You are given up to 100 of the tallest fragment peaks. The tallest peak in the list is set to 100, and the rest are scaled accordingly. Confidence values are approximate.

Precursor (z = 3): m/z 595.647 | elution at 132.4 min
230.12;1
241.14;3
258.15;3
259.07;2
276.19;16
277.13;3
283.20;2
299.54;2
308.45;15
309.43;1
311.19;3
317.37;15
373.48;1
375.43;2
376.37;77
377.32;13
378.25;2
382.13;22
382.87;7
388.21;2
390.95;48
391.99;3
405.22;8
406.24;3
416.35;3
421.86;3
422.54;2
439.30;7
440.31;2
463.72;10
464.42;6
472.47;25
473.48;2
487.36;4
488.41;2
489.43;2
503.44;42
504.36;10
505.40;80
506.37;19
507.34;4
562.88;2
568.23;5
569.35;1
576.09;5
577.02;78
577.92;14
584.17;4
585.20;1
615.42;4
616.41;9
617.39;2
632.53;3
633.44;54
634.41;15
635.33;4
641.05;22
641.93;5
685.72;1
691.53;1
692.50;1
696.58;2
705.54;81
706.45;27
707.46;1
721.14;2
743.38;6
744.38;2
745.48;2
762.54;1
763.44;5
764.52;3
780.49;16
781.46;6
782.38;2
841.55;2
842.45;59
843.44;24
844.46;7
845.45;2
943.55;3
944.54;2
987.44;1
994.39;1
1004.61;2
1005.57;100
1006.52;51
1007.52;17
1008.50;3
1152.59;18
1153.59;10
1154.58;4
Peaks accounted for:
m/z 376.37: y1+ +K[TMT6plex]
m/z 505.40: y2+ +E
m/z 633.44: y3+ +Q
m/z 780.49: y4+ +M[Oxidation]
m/z 390.95: y4++
m/z 382.13: b6++
m/z 1005.57: b8+ +EL
m/z 503.44: b8++
m/z 1152.59: b9+ +M[Oxidation]
m/z 577.02: b9++
m/z 641.05: b10++ +Q
m/z 705.54: b11++ +E
m/z 487.36: y2-H2O+
m/z 616.41: y3-NH3+
m/z 1004.61: y6-H2O+
m/z 311.19: b3-H2O+
m/z 377.32: y1+ iso1
m/z 488.41: y2-H2O+ iso1
m/z 506.37: y2+ iso1
m/z 617.39: y3-NH3+ iso1
m/z 634.41: y3+ iso1
m/z 781.46: y4+ iso1
m/z 1006.52: b8+ iso1
Matches:
* LQSRFMELM[Oxidation]QEK[TMT6plex]: 99%
Monoisotopic mass: 1783.9164 Da
Explained intensity: 65%
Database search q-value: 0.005
Residues whose order the peaks leave open: L1-M6, E7-L8

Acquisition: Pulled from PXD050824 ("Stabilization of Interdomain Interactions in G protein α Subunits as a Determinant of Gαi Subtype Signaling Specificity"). Sampled organism(s): Homo sapiens. Digestion of the proteins employed trypsin. MS instrument: Orbitrap Fusion | fragmentation: CID. Low-resolution MS/MS; allow 0.5 m/z on fragment masses.